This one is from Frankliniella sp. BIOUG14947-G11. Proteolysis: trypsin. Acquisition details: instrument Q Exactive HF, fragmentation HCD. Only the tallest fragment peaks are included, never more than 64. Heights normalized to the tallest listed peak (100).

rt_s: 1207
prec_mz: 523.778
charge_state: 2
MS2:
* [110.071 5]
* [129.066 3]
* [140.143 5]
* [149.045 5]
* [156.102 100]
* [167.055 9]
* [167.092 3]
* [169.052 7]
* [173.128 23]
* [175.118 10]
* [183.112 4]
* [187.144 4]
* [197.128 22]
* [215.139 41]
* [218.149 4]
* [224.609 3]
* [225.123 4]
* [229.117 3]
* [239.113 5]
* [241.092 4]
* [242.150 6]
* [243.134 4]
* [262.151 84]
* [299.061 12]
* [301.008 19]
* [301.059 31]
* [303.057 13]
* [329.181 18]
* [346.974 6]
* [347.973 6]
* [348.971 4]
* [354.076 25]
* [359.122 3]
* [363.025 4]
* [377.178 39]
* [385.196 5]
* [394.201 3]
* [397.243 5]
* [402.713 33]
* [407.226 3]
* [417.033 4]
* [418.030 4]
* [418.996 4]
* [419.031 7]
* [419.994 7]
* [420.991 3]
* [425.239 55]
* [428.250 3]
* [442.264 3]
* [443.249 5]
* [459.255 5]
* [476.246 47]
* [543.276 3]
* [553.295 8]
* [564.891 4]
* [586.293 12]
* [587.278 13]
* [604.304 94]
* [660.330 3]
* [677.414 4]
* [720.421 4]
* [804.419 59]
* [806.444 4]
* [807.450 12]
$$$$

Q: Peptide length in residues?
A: It has 8 residues.

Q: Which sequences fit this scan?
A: EIK(+72.02)QVDSR
Match probability: 90%

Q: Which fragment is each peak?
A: y1 175.118 | a2 215.139 | b2-H2O 225.123 | b2 243.134 | y2 262.151 | int. K(+72.02)Q 329.181 | y3 377.178 | y6-NH3²⁺ 394.201 | y6²⁺ 402.713 | b3-H2O 425.239 | int. K(+72.02)QV 428.250 | int. IK(+72.02)Q 442.264 | b3 443.249 | y7²⁺ 459.255 | y4 476.246 | int. K(+72.02)QVD 543.276 | b4-H2O 553.295 | y5-H2O 586.293 | y5-NH3 587.278 | y5 604.304 | y6 804.419